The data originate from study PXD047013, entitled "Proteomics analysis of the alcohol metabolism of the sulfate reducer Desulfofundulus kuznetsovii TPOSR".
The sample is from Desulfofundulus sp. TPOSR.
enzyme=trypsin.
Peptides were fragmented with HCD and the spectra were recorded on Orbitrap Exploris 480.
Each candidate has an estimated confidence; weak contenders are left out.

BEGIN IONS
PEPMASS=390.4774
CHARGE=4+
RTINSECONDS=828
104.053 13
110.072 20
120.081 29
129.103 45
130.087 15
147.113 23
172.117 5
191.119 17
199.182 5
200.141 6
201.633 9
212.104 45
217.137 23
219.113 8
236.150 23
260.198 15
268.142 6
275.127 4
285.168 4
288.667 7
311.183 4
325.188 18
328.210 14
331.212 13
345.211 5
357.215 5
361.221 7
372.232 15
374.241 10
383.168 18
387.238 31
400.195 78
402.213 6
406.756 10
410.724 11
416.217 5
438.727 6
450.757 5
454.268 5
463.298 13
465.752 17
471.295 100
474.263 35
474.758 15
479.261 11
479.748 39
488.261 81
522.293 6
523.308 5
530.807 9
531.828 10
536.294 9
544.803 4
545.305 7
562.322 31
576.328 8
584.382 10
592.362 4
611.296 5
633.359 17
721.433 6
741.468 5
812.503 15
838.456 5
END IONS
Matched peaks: 147.113: y1 | 260.198: y2 | 374.241: y3 | 471.295: y4 | 236.150: y4²⁺ | 584.382: y5 | 721.433: y6 | 361.221: y6²⁺ | 531.828: y9²⁺ | 387.238: y10³⁺ | 285.168: b2 | 400.195: b3 | 611.296: b5 | 838.456: b7 | 488.261: b8²⁺ | 544.803: b9²⁺ | 129.103: y1-H2O | 130.087: y1-NH3 | 357.215: y3-NH3 | 454.268: y4-NH3 | 523.308: y9-NH3²⁺ | 268.142: b2-NH3 | 383.168: b3-NH3 | 410.724: b7-H2O²⁺ | 479.261: b8-H2O²⁺ | 479.748: b8-NH3²⁺ | 536.294: b9-NH3²⁺ | 212.104: internal-PN | 325.188: internal-IPN | 576.328: internal-PNKVH | 110.072: imm. H
Interpretation: QRDPNKVHIPNIK - firm, 99%
PTMs: none | Monoisotopic mass: 1557.8740 Da | Explained intensity: 64% | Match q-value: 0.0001 | From protein: Carbon monoxide dehydrogenase (SAMN02745219_00985, A0A1M6DNM0) | Location: 410-422